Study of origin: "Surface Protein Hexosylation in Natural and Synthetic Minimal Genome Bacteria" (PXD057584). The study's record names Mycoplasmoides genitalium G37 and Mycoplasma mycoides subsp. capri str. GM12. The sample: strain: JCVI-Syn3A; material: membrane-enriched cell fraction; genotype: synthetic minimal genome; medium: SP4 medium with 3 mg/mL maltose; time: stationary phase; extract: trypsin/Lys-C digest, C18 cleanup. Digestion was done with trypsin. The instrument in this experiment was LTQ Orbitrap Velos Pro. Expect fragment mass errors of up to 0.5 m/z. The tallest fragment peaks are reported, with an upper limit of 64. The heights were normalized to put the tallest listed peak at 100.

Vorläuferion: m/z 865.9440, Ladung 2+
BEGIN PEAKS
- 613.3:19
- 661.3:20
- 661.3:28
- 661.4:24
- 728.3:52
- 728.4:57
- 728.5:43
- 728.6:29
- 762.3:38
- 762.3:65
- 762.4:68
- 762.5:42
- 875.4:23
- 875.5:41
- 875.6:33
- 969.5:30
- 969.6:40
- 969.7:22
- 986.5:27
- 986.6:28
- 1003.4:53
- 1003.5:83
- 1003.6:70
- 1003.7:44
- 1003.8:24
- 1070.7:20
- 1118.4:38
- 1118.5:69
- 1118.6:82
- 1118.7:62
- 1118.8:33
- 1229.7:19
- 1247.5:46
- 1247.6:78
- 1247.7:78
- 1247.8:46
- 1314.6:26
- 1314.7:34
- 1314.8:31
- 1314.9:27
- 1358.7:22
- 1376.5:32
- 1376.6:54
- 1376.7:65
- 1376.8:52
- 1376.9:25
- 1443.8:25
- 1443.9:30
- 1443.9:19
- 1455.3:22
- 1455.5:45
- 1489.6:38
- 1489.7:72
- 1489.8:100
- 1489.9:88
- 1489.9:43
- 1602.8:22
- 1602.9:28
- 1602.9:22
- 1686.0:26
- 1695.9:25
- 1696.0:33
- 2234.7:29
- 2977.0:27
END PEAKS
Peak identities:
  661.3 y5
  762.4 y6 +T
  875.5 y7 +L
  1003.5 y8 +Q
  1118.6 y9 +D
  1247.6 y10 +E
  1376.7 y11 +E
  1489.8 y12 +L
  1602.9 y13 +I
  613.3 b5
  728.4 b6 +D
  969.6 b8 +QL
  1070.7 b9 +T
  1314.7 b11 +ED
  1443.9 b12 +E
  986.6 y8-NH3
  1229.7 y10-H2O
  1358.7 y11-H2O
Interpretation: KILEEDQLTEDELR
Estimated probability: 99%
Modified residues: none
Elemental formula: C73H123N19O29
Calculated mass: 1729.8734 Da
From protein: Lon protease (lon, Q6MTF4)
Neutral mass: 1729.873 Da